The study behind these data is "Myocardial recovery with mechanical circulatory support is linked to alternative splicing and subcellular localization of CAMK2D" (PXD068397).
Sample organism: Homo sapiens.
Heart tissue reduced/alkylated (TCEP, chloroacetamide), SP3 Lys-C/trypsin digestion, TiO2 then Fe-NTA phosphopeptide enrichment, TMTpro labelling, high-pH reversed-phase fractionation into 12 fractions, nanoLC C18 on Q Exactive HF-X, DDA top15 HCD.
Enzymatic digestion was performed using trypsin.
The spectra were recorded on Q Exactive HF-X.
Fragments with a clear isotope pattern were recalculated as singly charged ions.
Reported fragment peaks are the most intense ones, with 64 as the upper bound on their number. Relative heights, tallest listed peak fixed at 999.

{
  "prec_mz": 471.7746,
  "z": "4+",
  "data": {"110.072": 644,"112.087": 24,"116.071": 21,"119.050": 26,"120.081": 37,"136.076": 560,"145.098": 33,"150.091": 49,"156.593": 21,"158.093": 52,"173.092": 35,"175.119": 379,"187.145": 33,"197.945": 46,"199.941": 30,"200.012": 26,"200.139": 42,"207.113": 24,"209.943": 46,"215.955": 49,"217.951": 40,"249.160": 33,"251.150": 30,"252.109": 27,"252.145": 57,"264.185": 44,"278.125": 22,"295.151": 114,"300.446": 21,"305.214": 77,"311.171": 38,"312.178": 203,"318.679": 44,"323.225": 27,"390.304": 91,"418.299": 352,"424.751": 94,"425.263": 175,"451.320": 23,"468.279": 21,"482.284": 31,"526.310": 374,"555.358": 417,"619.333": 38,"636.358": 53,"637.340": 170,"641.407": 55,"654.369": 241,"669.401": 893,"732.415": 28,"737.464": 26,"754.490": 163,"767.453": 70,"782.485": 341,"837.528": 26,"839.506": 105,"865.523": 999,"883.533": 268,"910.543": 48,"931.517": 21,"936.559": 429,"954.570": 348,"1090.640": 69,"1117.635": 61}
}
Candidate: [+304.2071]-IHNLTAYLQTLHR (firm)
Calculated mass: 1883.0702 Da
Error: -0.5 ppm
Bond coverage: 12 of 12
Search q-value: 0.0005
From protein: Vacuolar protein sorting-associated protein 11 homolog (VPS11, Q9H270)
Species: Homo sapiens
Assigned peaks:
- 865.523: b(5)-H2O
- 669.401: b(3)
- 110.072: imm. H
- 136.076: imm. Y
- 936.559: b(6)-H2O
- 555.358: b(2)
- 175.119: y(1)
- 526.310: y(4)
- 418.299: b(1)
- 954.570: b(6)
- 782.485: b(4)
- 883.533: b(5)
- 654.369: y(5)
- 312.178: y(2)
- 425.263: y(3)
- 637.340: y(5)-NH3
- 754.490: a(4)
- 295.151: y(2)-NH3
- 390.304: a(1)
- 305.214: tag ion
- 767.453: y(6)
- 1117.635: b(7)
- 641.407: a(3)
- 636.358: y(5)-H2O
- 158.093: y(1)-NH3
- 318.679: y(5)-H2O^2
- 173.092: int. TA
- 145.098: int. TA-CO
- 251.150: int. LH
- 252.109: int. HN
- 112.087: imm. R-NH3
- 156.593: y(2)^2